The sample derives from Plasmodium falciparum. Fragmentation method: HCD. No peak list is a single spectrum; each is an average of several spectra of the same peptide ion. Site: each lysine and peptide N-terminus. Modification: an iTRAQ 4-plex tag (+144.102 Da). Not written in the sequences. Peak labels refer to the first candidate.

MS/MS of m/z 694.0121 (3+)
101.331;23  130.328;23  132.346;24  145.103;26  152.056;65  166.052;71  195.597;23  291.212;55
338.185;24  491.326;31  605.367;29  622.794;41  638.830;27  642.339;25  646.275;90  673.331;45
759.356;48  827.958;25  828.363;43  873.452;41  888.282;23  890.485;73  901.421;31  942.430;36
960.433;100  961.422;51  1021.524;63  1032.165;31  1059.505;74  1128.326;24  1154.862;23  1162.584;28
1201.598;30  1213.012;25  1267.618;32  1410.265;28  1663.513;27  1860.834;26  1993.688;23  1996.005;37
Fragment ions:
291.212	y1+
491.326	y3+
605.367	y4+
646.275	b4+
759.356	b5+
828.363	b6-H2O+
873.452	y7-NH3+
890.485	y7+
942.430	b7-H2O+
960.433	b7+
961.422	b7+ iso1
1021.524	y8+
1059.505	b8+
Putative peptide: NEEEISNVMGNNNSLK, 0.99
Elemental formula: C79[13C]6H142N24[15N]2O32S | Share of listed intensity explained: 47% | Cleavages seen: 8 of 15